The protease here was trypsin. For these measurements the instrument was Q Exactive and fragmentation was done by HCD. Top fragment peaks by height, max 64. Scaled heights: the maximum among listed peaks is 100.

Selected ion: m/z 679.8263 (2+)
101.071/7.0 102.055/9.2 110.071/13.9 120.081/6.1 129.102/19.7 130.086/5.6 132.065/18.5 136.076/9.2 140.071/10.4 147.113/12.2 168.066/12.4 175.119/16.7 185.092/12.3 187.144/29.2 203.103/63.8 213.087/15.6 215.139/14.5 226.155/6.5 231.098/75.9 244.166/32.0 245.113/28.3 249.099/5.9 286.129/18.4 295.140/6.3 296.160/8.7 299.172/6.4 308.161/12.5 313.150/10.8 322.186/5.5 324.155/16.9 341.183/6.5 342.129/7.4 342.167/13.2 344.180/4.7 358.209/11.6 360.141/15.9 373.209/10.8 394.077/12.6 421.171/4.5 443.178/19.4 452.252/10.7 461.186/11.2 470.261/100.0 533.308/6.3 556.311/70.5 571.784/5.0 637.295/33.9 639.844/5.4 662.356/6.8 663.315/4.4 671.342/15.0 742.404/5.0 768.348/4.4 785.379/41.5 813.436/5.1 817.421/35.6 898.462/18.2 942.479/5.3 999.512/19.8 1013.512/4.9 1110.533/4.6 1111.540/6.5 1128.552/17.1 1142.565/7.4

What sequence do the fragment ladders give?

Precursor (2+) at m/z 679.8263: neutral mass 1357.638 Da.

y ladder as read from the C-terminus, with water plus a proton (19.018) as the base:
y1 147.113: +128.095 = K
y2 244.166: +97.053 = P
y3 358.209: +114.043 = N
y5 556.311: +198.102 = a gap, perhaps P + T
y6 671.342: +115.031 = D
y7 785.379: +114.037 = N
y8 898.462: +113.083 = L/I
y9 999.512: +101.050 = T
y10 1128.552: +129.040 = E
Beyond the last y ion, up to the whole peptide (MH+): 230.09 = a gap, perhaps E + T, or M + V

b ladder, starting at 1.007 for a proton, read from the N-terminus:
b2 231.098: +230.091 = a gap, perhaps E + T, or M + V
b3 360.141: +129.043 = E
b4 461.186: +101.045 = T

Putting the steps together: {230.091}ETLND{198.102}NPK. This is not a full sequence. L is written for L/I.

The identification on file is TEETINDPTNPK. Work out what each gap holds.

230.091: TE, 230.090 by calculation
198.102: PT, 198.100 by calculation
The whole peptide comes to 1357.636 Da, against 1357.638 measured.

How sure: 99%
Assignments: imm. E 102.055; y1-H2O 129.102; y1-NH3 130.086; y1 147.113; int(TI-CO) 187.144; a2 203.103; b2-H2O 213.087; int(TI) 215.139; y2-H2O 226.155; b2 231.098; y2 244.166; int(PTN-H2O) 295.140; int(PTN) 313.150; y3-NH3 341.183; b3-H2O 342.129; int(ETI) 344.180; y3 358.209; b3 360.141; b4-H2O 443.178; b4 461.186; y5 556.311; y6 671.342; y7-NH3 768.348; y7 785.379; y8 898.462; y9 999.512; y10-H2O 1110.533; y10-NH3 1111.540; y10 1128.552